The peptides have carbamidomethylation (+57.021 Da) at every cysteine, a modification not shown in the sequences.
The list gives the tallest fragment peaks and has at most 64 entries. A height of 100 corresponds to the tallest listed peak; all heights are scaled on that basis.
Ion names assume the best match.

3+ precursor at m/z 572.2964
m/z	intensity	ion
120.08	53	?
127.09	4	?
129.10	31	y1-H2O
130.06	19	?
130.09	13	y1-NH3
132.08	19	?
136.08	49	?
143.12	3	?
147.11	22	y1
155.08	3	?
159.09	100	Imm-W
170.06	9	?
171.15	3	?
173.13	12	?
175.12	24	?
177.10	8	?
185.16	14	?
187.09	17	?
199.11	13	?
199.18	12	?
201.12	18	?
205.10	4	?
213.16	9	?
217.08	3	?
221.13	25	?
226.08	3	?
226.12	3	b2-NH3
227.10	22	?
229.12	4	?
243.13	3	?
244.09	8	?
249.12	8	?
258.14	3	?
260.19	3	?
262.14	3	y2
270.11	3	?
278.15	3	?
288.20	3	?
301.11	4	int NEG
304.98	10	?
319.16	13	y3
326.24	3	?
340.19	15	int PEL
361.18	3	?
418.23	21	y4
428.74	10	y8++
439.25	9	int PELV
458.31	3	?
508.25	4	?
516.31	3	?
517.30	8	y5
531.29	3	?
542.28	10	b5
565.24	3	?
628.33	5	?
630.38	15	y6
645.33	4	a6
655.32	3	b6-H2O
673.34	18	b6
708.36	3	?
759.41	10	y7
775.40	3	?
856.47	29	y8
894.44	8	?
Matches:
#1 KNEGLMWPELVVGDK	near certain
Molecular formula: C77H123N19O23S
Calculated monoisotopic mass: 1713.8760 Da
Cleavages seen: 10 of 14
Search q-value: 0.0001
Protein match: NudC domain-containing protein 1 (Nudcd1, Q6PIP5)
Precursor neutral mass: 1713.867 Da

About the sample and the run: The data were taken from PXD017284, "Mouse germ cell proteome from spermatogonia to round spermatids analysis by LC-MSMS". Species of origin: Mus musculus. Sample conditions: material: male germ cells; fraction: fraction 2. Cleaved with trypsin. Spectra were recorded on Q Exactive HF using HCD fragmentation.